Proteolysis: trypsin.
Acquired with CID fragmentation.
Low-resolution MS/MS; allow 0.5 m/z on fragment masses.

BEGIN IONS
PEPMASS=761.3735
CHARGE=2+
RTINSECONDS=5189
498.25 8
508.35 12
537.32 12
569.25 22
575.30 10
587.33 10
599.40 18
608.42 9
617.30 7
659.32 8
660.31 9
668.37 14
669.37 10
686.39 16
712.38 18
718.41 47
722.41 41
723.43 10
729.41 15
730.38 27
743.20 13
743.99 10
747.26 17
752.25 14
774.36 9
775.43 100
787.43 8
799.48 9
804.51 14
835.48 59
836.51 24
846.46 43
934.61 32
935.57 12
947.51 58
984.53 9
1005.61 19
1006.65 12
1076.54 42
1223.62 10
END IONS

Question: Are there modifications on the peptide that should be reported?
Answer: Yes. Reportable: carbamidomethylation on C11 and a heavy SILAC label on R13.

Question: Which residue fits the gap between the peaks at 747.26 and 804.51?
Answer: That is a gap of 57.25, so it matches glycine (G) (residue mass 57.02).

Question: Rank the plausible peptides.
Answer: IANFETAGPLC(+57.02)YR(+10.01)
Confidence: 99%

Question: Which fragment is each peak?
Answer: y3+ 508.35, b5+ 575.30, b6-NH3+ 659.32, y5+ 718.41, b7-H2O+ 729.41, b7-NH3+ 730.38, b7+ 747.26, y6+ 775.43, b8-NH3+ 787.43, b8+ 804.51, y7+ 846.46, y8+ 947.51, y9+ 1076.54, y10+ 1223.62

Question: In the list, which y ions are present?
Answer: y3, y5, y6, y7, y8, y9 and y10.